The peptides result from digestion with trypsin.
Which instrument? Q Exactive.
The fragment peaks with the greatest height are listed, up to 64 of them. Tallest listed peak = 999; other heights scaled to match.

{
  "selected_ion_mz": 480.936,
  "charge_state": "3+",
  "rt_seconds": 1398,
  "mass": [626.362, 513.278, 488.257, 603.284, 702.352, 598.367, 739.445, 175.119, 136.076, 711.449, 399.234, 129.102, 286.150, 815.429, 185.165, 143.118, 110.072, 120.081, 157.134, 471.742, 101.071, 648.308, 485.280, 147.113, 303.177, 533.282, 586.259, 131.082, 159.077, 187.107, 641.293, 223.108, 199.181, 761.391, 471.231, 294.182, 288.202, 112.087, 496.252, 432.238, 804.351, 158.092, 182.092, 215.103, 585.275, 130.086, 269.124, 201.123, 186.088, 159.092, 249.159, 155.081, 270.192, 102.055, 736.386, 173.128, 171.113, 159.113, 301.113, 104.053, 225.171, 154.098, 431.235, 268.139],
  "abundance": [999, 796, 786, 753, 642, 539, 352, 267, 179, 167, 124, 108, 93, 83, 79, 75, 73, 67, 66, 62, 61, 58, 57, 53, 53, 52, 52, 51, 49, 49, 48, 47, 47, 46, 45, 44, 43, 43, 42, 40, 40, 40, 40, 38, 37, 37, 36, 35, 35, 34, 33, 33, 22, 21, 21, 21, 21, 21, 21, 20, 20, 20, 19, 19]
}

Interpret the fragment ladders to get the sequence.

The precursor appears at m/z 480.936 with charge 3+; its neutral mass is 1439.786 Da.

The y ladder begins at 19.018 (water plus a proton) and is read from the C-terminus:
y1 175.119: +156.101 = R
y2 303.177: +128.058 = Q
y3 431.235: +128.058 = Q
y4 488.257: +57.022 = G
y5 603.284: +115.027 = D
y6 702.352: +99.068 = V
y7 815.429: +113.077 = L/I
Subtract the last y ion from the whole peptide (MH+): 625.36 = an unassigned stretch

The b-ion series, read from the N-terminus, with a start of 1.007 (one proton):
b2 270.192: +269.185 = a gap, perhaps L/I + R
b3 399.234: +129.042 = E
b4 513.278: +114.044 = N
b5 626.362: +113.084 = L/I
b6 739.445: +113.083 = L/I

The steps fix <269.185>ENLLVDGQQR, where a mass stands for residues that they leave open. Mass does not tell L from I, so L stands for either.

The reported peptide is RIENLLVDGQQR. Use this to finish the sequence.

269.185 = RI (calculated 269.185)
The whole peptide comes to 1439.784 Da, against 1439.786 measured.

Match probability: 99%
Annotation: 101.071 -> Imm-Q, 102.055 -> Imm-E, 112.087 -> Imm-R-NH3, 158.092 -> y1-NH3, 175.119 -> y1, 186.088 -> internal-GQ, 187.107 -> internal-VD-CO, 215.103 -> internal-VD, 270.192 -> b2, 286.150 -> y2-NH3, 301.113 -> internal-DGQ, 303.177 -> y2, 399.234 -> b3, 431.235 -> y3, 471.231 -> y4-NH3, 485.280 -> a4, 488.257 -> y4, 496.252 -> b4-NH3, 513.278 -> b4, 585.275 -> y5-H2O, 586.259 -> y5-NH3, 598.367 -> a5, 603.284 -> y5, 626.362 -> b5, 702.352 -> y6, 711.449 -> a6, 739.445 -> b6, 815.429 -> y7